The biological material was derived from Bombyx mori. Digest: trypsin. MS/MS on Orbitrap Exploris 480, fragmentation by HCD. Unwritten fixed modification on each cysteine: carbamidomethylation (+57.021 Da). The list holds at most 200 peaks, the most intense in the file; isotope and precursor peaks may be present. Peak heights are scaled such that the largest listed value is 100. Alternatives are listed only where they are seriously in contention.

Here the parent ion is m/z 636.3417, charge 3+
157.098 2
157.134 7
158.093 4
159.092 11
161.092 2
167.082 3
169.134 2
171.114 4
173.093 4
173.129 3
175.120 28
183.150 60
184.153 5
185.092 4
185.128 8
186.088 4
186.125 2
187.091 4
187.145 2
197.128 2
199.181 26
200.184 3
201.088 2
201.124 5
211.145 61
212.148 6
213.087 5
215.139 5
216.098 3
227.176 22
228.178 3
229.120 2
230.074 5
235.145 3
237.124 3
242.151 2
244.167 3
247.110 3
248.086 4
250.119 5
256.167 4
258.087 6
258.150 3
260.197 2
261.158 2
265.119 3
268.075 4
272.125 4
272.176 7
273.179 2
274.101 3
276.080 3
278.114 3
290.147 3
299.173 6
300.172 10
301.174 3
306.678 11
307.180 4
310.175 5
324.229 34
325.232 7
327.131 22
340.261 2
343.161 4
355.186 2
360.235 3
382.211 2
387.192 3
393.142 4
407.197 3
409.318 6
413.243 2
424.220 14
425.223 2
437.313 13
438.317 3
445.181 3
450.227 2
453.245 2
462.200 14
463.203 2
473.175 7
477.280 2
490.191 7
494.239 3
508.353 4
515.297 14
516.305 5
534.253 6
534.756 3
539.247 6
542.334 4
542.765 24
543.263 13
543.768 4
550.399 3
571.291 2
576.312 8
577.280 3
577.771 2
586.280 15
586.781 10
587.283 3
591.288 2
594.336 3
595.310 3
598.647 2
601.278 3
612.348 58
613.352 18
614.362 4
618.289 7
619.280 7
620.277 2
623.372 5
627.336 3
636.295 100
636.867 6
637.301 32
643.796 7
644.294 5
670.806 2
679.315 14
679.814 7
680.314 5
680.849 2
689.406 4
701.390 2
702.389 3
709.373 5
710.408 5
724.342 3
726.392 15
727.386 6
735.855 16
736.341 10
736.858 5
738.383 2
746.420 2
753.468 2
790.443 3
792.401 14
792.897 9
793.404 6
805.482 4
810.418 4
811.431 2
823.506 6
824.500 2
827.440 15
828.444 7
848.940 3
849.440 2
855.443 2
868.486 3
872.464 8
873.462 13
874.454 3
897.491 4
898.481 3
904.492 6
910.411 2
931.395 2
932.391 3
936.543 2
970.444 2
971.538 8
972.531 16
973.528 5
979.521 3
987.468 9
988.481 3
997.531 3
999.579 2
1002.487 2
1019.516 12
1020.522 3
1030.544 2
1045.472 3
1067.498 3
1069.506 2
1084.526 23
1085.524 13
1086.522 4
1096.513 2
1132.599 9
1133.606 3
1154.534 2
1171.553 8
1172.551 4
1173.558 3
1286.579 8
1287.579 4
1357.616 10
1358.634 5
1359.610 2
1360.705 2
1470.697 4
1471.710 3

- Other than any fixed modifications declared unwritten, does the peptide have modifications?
  No modification to report.

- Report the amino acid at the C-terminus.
  Arginine (R)

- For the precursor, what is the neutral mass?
  Take the m/z, subtract 1.00728, multiply what remains by 3, and you get 1906.003 Da.

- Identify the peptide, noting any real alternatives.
  IPIILADSPCTNPPKDR
Posterior probability: 99%

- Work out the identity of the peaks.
  internal SP-28 157.098, internal LA-28 157.134, y1-17 158.093, internal SP-18 167.082, y1 175.120, a2 183.150, a2 M+1 184.153, internal SP 185.092, internal LA 185.128, internal II-28 199.181, internal II-28 M+1 200.184, b2 211.145, b2 M+1 212.148, internal TN 216.098, internal II 227.176, internal II M+1 228.178, y4^2 258.150, y2 290.147, y5^2 306.678, y5^2 M+1 307.180, b3 324.229, b3 M+1 325.232, internal IIL 340.261, y6-17^2 355.186, internal LADS 387.192, a4 409.318, internal ILAD 413.243, b4 437.313, b4 M+1 438.317, y8^2 494.239, internal PIILA 508.353, y4 515.297, y4 M+1 516.305, y9-17^2 534.253, y9-17^2 M+1 534.756, y9^2 542.765, y9^2 M+1 543.263, y9^2 M+2 543.768, b5 550.399, y10-18^2 577.280, y10-17^2 577.771, y10^2 586.280, y10^2 M+1 586.781, y10^2 M+2 587.283, y5-18 594.336, y16^3 598.647, y5 612.348, y5 M+1 613.352, y11^2 643.796, y11^2 M+1 644.294, y12-17^2 670.806, y12^2 679.315, y12^2 M+1 679.814, y12^2 M+2 680.314, y6 726.392, y13^2 735.855, y14^2 792.401, y14^2 M+1 792.897, y14^2 M+2 793.404, b8-18 805.482, y7-17 810.418, y7 827.440, y7 M+1 828.444, y15^2 848.940, y15^2 M+1 849.440, y8-17 970.444, y8 987.468, y9-17 1067.498, y9 1084.526, y9 M+1 1085.524, y9 M+2 1086.522, y10-17 1154.534, y10 1171.553, y10 M+1 1172.551, y10 M+2 1173.558, y11 1286.579, y11 M+1 1287.579, y12 1357.616, y13 1470.697, y13 M+1 1471.710